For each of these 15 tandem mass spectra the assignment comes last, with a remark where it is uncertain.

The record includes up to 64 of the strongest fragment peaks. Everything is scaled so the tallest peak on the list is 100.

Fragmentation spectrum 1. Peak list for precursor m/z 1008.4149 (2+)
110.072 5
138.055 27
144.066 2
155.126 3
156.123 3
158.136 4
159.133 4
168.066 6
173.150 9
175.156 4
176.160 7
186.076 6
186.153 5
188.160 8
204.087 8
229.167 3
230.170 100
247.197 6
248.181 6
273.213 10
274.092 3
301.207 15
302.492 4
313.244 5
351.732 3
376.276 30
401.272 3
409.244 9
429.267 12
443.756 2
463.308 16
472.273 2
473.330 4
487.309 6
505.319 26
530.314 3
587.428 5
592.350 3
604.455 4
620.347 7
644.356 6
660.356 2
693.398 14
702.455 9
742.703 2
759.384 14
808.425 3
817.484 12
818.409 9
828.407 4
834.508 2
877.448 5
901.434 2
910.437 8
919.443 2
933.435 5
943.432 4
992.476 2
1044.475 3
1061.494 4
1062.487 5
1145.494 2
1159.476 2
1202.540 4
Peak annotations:
  376.276 y1
  463.308 y2
  592.350 y3
  693.398 y4
  808.425 y5
  301.207 b1
  429.267 b2
  530.314 b3
  644.356 b4
  759.384 b5
  877.448 y6-H3PO4
  992.476 y7-H3PO4
  1159.476 y8-H3PO4
  828.407 b6-H3PO4
  943.432 b7-H3PO4
  273.213 a1
  401.272 a2
  230.170 tag ion
Interpretation: (tmt)-AQTNDS(ph)DS(ph)DTESK(tmt)
Certainty: 99%
Modifications: a TMT 6/10/11-plex tag on the N-terminus, phosphorylation on S6, phosphorylation on S8 and a TMT 6/10/11-plex tag on K13 | Matched intensity: 48% | Bonds covered: 10 of 12 | Protein: Chromodomain-helicase-DNA-binding protein 2 (CHD2, O14647)

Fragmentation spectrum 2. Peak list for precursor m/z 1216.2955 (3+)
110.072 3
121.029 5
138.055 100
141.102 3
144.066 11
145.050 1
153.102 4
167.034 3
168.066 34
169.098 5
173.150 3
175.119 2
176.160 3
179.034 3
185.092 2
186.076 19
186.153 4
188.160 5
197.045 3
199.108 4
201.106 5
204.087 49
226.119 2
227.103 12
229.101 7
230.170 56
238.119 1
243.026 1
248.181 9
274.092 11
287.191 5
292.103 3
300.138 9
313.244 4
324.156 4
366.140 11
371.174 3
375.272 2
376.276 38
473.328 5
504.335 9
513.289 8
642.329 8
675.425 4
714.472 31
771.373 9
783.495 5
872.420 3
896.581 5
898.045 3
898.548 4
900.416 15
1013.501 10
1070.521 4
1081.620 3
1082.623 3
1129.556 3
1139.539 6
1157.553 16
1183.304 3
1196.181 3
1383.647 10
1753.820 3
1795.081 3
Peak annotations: no ion series assigned
Interpretation: no reliable match

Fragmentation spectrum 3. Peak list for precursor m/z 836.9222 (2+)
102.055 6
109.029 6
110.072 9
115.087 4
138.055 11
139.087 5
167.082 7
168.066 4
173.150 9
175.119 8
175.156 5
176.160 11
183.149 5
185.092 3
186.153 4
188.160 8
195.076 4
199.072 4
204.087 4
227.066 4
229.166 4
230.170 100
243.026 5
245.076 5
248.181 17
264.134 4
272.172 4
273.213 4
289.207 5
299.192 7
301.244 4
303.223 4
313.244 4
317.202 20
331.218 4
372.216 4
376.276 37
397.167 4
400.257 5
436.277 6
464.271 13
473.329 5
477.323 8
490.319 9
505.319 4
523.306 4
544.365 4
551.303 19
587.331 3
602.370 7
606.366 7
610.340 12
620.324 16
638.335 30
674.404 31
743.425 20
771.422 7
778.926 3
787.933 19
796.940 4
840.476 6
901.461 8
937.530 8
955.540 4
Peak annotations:
  376.276 y1
  490.319 y2
  674.404 y4
  317.202 b1
  464.271 b2
  551.303 b3
  638.335 b4
  743.425 y5-H3PO4
  372.216 y5-H3PO4 2+
  840.476 y6-H3PO4
  937.530 y7-H3PO4
  620.324 b4-H2O
  901.461 b7-H3PO4
  289.207 a1
  436.277 a2
  523.306 a3
  610.340 a4
  787.933 precursor-H3PO4 2+
  167.082 int SP-H2O
  185.092 int SP
  230.170 tag ion
Interpretation: (tmt)-SFSSPPS(ph)PSNK(tmt)
Certainty: 99%
Modifications: a TMT 6/10/11-plex tag on the N-terminus, phosphorylation on S7 and a TMT 6/10/11-plex tag on K11 | Matched intensity: 61% | Bonds covered: 7 of 10 | Protein: Uncharacterized protein C6orf132 (C6orf132, Q5T0Z8)

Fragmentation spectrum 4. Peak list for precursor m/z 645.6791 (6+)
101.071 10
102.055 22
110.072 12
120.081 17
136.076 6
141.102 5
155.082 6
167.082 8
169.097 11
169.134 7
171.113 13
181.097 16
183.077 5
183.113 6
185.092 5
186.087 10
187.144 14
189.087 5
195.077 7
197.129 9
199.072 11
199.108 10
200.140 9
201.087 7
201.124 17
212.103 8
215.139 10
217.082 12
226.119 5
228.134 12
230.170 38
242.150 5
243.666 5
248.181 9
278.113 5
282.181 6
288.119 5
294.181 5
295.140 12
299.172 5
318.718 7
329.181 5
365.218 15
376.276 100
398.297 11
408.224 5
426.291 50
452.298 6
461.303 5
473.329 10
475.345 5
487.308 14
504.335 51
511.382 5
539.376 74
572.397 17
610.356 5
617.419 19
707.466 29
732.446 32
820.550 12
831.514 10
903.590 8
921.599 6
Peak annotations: no ion series assigned
Interpretation: unknown

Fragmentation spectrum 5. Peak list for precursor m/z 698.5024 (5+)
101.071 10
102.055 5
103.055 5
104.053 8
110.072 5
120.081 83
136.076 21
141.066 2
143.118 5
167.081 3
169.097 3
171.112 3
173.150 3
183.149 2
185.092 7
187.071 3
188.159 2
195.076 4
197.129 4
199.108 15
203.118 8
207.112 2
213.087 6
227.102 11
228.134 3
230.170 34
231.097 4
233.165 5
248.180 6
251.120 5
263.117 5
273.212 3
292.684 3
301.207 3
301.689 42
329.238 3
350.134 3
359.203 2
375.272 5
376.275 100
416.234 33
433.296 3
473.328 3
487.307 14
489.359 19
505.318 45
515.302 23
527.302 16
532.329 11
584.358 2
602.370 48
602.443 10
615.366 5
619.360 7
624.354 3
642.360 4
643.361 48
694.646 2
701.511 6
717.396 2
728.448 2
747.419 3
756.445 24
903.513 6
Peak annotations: no ion series assigned
Interpretation: unassigned

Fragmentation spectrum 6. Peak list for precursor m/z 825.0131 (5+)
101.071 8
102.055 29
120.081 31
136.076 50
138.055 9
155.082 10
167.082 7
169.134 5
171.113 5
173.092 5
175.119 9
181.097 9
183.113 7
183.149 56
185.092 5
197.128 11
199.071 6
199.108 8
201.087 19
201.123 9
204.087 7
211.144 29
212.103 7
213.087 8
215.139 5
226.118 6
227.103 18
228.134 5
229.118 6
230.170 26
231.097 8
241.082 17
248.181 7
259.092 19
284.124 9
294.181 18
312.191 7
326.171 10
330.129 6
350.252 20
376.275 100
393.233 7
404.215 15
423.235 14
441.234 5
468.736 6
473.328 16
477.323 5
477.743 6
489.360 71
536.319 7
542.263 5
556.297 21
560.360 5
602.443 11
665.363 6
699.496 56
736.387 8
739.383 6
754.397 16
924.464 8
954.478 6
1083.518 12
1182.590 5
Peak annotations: no ion series assigned
Interpretation: unknown

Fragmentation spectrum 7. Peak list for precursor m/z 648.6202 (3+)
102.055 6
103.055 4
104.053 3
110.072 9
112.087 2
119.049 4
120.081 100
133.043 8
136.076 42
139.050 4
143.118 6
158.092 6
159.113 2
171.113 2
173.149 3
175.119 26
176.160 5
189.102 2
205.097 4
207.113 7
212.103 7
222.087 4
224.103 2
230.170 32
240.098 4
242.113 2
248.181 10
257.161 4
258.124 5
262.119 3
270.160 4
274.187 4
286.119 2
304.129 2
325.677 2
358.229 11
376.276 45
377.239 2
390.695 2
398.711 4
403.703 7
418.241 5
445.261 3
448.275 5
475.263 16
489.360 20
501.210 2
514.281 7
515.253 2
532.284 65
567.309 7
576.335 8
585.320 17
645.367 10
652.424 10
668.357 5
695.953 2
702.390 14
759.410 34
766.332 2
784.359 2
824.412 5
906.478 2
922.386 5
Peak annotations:
  175.119 y1
  274.187 y2
  418.241 y4
  475.263 y5
  532.284 y6
  645.367 y7
  702.390 y8
  759.410 y9
  906.478 y10
  358.229 b1
  445.261 b2
  158.092 y1-NH3
  257.161 y2-NH3
  515.253 y6-NH3
  514.281 b3-H3PO4
  585.320 b4-H3PO4
  766.332 b5-H2O
  143.118 int GL-CO
  171.113 int GL
  205.097 int FG
  262.119 int FGG
  112.087 immonium R-NH3
  120.081 immonium F
  230.170 tag ion
Interpretation: (tmt)-QSS(ph)ATS(ph)SFGGLGGGSVR
Certainty: 40%
Next best: (tmt)-QSS(ph)ATSS(ph)FGGLGGGSVR (confidence 30%); (tmt)-QSS(ph)AT(ph)SSFGGLGGGSVR (confidence 15%)
Protein: Keratin, type I cytoskeletal 19 (KRT19, P08727)

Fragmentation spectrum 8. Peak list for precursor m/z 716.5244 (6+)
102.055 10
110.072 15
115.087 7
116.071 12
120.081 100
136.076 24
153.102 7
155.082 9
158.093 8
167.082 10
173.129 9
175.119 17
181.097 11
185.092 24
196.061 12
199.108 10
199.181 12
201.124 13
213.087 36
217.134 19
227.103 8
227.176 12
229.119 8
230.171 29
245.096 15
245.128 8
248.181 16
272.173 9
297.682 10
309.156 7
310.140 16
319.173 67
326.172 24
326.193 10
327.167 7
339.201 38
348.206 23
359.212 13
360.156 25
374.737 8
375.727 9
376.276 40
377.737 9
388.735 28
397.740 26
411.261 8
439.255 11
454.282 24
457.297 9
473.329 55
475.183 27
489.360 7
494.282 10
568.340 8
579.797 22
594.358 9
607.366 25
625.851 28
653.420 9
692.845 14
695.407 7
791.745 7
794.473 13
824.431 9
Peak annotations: no ion series assigned
Interpretation: unidentified

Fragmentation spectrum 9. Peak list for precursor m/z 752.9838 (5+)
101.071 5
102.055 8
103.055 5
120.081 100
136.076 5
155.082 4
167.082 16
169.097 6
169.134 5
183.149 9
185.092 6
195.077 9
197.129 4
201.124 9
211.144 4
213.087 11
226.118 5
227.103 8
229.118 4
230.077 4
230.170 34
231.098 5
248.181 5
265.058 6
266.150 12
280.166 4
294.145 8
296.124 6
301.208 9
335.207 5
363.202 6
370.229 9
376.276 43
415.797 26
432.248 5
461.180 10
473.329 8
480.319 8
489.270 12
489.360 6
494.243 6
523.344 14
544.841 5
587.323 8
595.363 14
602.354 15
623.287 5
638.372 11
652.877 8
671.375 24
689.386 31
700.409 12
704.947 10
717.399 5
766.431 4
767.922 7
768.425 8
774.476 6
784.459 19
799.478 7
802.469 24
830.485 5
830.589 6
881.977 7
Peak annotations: no ion series assigned
Interpretation: no reliable match

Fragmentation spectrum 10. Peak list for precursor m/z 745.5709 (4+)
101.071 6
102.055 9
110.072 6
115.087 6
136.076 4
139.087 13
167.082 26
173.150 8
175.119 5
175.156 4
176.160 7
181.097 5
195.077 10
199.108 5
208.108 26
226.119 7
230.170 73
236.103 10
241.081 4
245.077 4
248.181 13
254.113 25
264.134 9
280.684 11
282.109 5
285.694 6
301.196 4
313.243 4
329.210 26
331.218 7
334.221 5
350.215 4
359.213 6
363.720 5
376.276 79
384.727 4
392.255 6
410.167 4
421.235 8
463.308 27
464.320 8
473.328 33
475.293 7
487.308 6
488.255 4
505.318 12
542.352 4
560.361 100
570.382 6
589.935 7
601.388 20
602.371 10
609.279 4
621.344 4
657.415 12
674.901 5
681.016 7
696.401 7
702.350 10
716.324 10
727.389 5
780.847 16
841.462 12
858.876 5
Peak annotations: no ion series assigned
Interpretation: unidentified

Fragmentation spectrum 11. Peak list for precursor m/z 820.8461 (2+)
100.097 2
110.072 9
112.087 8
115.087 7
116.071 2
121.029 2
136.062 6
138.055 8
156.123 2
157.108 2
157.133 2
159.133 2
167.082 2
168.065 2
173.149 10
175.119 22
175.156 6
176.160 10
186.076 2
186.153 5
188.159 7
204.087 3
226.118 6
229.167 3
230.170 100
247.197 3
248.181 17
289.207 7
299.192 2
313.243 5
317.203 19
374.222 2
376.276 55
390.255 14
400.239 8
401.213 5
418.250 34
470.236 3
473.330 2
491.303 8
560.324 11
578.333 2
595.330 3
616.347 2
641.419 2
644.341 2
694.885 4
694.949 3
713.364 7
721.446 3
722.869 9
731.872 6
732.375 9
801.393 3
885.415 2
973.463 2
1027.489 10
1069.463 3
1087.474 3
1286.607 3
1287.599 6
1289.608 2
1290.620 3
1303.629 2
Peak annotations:
  376.276 y1
  491.303 y2
  317.203 b1
  418.250 b2
  644.341 b4
  560.324 y3-H3PO4
  732.375 y5-H3PO4
  400.239 b2-H2O
  713.364 b5-H3PO4
  885.415 b7-H3PO4
  289.207 a1
  390.255 a2
  616.347 a4
  230.170 tag ion
Interpretation: (tmt)-STPES(ph)GDS(ph)DK(tmt)
Certainty: 99%
Modifications: a TMT 6/10/11-plex tag on the N-terminus, phosphorylation on S5, phosphorylation on S8 and a TMT 6/10/11-plex tag on K10 | Matched intensity: 54% | Bonds covered: 5 of 9 | Protein: OTU domain-containing protein 7B (OTUD7B, Q6GQQ9)

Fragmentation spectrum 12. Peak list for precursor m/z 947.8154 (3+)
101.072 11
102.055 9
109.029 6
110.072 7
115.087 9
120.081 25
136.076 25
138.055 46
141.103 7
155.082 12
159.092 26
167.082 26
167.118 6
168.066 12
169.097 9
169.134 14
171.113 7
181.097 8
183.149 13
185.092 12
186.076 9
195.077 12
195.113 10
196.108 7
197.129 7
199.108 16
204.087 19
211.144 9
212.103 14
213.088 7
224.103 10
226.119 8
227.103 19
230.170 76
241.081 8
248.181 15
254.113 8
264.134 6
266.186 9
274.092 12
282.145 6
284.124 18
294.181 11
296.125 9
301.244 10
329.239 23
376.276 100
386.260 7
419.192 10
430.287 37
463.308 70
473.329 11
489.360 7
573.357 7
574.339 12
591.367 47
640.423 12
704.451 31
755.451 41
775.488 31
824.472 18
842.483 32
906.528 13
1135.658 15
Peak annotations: no ion series assigned
Interpretation: unknown

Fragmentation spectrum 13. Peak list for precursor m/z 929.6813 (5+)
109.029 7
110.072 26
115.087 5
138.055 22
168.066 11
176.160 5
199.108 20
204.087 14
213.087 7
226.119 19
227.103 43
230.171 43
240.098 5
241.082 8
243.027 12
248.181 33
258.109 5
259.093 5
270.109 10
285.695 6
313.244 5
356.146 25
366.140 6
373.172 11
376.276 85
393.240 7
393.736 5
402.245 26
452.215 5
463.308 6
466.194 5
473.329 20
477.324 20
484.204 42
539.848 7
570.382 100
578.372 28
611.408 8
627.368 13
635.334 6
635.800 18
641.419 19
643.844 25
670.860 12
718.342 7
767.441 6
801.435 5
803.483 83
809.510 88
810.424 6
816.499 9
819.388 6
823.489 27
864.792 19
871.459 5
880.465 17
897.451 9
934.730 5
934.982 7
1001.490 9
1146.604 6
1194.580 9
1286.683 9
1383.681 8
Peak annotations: no ion series assigned
Interpretation: none found

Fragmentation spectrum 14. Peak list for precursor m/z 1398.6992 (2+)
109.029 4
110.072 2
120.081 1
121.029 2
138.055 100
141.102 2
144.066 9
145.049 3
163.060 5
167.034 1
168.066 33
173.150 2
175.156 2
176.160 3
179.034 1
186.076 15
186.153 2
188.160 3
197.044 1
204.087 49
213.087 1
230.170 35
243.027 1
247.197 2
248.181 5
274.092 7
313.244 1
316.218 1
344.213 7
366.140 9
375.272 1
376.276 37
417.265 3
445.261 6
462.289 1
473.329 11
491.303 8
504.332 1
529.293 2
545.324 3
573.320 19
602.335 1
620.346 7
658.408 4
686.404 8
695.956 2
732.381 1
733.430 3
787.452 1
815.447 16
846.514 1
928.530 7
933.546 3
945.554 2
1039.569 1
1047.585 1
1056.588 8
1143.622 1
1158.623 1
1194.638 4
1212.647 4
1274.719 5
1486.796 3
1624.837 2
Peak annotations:
  376.276 y1
  491.303 y2
  620.346 y3
  733.430 y4
  846.514 y5
  933.546 y6
  1047.585 y7
  1274.719 y9
  1486.796 y11
  344.213 b1
  445.261 b2
  573.320 b3
  686.404 b4
  815.447 b5
  928.530 b6
  1056.588 b7
  1143.622 b8
  602.335 y3-H2O
  1158.623 y8-NH3
  1039.569 b7-NH3
  1212.647 b9-H3PO4
  316.218 a1
  417.265 a2
  545.324 a3
  658.408 a4
  787.452 a5
  230.170 tag ion
Interpretation: (tmt)-NTQIELQSS(ph)PDVQNSLLEDK(tmt)
Certainty: 95%
Modifications: a TMT 6/10/11-plex tag on the N-terminus, phosphorylation on S9 and a TMT 6/10/11-plex tag on K20 | Matched intensity: 39% | Bonds covered: 17 of 19 | Protein: Protein TASOR (TASOR, Q9UK61)

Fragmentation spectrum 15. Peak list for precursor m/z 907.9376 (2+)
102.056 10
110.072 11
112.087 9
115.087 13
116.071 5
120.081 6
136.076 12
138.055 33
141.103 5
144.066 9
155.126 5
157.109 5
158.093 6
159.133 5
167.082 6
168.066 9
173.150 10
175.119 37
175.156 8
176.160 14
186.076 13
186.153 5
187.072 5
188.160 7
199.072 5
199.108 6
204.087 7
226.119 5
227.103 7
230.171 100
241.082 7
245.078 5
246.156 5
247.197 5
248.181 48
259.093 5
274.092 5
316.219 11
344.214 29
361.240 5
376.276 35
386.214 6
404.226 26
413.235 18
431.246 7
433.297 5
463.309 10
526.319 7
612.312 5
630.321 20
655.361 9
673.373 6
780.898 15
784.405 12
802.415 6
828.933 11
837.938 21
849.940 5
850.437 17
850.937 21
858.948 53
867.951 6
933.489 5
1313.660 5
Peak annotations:
  175.119 y1
  246.156 y2
  404.226 y4
  630.321 y6
  933.489 y8
  344.214 b1
  157.109 y1-H2O
  158.093 y1-NH3
  386.214 y4-H2O
  612.312 y6-H2O
  413.235 b2-H3PO4
  526.319 b3-H3PO4
  655.361 b4-H3PO4
  784.405 b5-H3PO4
  1313.660 b9-H3PO4
  316.219 a1
  858.948 precursor-H3PO4 2+
  102.056 immonium E
  112.087 immonium R-NH3
  120.081 immonium F
  230.171 tag ion
Interpretation: (tmt)-NS(ph)LEEFRPEASAR
Certainty: 98%
Modifications: a TMT 6/10/11-plex tag on the N-terminus and phosphorylation on S2 | Matched intensity: 46% | Bonds covered: 6 of 12 | Protein: Transmembrane and coiled-coil domain protein 3 (TMCC3, Q9ULS5)

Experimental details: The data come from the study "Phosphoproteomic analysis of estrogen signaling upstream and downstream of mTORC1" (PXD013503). The sample was obtained from Homo sapiens. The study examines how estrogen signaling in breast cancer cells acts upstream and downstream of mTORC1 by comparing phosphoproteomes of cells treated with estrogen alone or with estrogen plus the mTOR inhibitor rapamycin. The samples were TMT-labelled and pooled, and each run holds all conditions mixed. Which instrument? Q Exactive.